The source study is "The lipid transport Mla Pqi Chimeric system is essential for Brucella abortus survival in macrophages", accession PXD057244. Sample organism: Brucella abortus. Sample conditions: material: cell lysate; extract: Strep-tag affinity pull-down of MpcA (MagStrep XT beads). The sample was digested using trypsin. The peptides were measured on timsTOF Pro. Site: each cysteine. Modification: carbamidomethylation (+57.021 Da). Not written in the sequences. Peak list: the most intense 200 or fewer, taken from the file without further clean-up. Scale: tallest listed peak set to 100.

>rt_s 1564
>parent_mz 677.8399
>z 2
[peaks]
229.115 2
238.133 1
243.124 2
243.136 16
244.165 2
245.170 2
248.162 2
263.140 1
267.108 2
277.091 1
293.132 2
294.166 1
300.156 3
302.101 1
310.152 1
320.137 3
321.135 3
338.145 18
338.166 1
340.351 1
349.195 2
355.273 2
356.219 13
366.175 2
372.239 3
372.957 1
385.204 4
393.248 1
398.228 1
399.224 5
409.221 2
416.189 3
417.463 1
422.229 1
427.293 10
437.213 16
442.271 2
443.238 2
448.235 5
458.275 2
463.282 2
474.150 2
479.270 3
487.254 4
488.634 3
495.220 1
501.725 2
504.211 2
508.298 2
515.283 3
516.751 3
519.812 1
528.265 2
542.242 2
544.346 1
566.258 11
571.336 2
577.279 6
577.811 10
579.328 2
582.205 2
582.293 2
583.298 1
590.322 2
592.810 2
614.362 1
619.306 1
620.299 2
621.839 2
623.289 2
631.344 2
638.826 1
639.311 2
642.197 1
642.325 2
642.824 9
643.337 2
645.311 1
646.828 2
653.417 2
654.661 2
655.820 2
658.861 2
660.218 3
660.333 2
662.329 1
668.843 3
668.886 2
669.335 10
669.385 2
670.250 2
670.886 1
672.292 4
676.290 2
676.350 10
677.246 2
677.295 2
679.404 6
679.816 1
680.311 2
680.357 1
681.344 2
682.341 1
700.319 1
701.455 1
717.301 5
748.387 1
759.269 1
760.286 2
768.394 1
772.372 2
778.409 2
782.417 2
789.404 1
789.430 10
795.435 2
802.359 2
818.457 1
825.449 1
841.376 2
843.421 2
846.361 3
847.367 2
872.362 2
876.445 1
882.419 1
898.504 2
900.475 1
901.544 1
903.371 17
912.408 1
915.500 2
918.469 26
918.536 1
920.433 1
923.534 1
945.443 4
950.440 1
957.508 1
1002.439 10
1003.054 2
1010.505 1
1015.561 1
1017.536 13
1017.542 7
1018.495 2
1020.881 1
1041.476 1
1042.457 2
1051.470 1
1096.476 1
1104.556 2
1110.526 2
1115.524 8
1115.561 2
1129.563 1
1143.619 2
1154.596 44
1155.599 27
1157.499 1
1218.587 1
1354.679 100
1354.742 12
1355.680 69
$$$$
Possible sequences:
- AEHVEIVEMAAR (confidence 99%)
PTMs: none | Formula: C57H95N17O19S | Calculated mass: 1353.6711 Da | Intensity explained: 51% | Backbone bonds with an ion: 7 of 11 | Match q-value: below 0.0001 | Protein match: 3-hydroxy 3-methylglutarate-CoA lyase (mvaB, Q57FZ5) | Position in protein: 2-13 | Measured neutral mass: 1353.665 Da | Stretches of unproven order: I6-V7, M9-R12
Ions assigned: 310.15 a_3, 320.14 b_3-H2O, 338.15 b_3, 366.18 EHV internal, 409.22 a_4, 437.21 b_4, 448.24 y_4, 495.22 EHVE internal, 566.26 b_5, 577.28 y_5, 577.81 y_10++, 642.33 y_11++, 668.84 precursor-H2O++, 669.34 precursor-NH3++, 778.41 b_7, 789.43 y_7, 900.48 y_8-H2O, 918.47 y_8, 1017.54 y_9, 1154.60 y_10, 1155.60 y_10 isotope, 1354.68 precursor, 1355.68 precursor isotope